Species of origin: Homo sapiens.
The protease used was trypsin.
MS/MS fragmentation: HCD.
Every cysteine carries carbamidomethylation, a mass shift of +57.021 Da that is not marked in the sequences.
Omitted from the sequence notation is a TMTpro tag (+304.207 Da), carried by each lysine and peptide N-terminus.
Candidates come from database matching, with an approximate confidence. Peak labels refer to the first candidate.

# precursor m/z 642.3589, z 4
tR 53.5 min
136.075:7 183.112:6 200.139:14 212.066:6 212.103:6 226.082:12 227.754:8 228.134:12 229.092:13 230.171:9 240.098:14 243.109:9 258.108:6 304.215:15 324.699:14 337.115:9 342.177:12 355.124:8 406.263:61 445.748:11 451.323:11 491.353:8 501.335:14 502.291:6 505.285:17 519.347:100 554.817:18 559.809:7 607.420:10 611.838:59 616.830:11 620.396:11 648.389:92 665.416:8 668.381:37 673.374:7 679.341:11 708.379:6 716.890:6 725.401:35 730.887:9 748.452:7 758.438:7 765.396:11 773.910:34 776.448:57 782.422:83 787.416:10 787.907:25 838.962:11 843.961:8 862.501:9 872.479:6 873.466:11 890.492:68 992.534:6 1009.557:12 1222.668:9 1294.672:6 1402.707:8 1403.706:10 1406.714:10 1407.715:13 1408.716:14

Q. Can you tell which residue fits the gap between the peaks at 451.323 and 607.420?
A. The step is 156.097; arginine (R) has residue mass 156.101 and matches it.

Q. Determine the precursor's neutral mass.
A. Applying (m/z − 1.00728) × 4 yields 2565.406 Da.

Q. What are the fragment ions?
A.
451.323 → y1 +K
607.420 → y2 +R
304.215 → y2(2+)
1009.557 → y6
505.285 → y6(2+)
554.817 → y7(2+) +V
1222.668 → y8 +N
611.838 → y8(2+)
668.381 → y9(2+) +L
725.401 → y10(2+) +N
782.422 → y11(2+) +N
838.962 → y12(2+) +I
406.263 → b1 +T
519.347 → b2 +I
648.389 → b3 +E
776.448 → b4 +Q
890.492 → b5 +N
992.534 → y6-NH3
716.890 → y10-NH3(2+)
773.910 → y11-NH3(2+)
501.335 → b2-H2O
758.438 → b4-H2O
872.479 → b5-H2O
873.466 → b5-NH3
491.353 → a2
620.396 → a3
748.452 → a4
862.501 → a5
200.139 → NI-CO internal
228.134 → NI internal
229.092 → NN internal
240.098 → EQ-H2O internal
243.109 → QN internal
258.108 → EQ internal
342.177 → NIN internal

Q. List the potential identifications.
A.
1. TIEQNINNLNVSEADRK | secure

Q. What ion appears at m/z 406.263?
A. The ion b1 gives the peak at m/z 406.263; it corresponds to the first residue (T), charge 1+.

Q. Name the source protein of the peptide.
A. Condensin complex subunit 2 (NCAPH, Q15003), residues 222 to 238.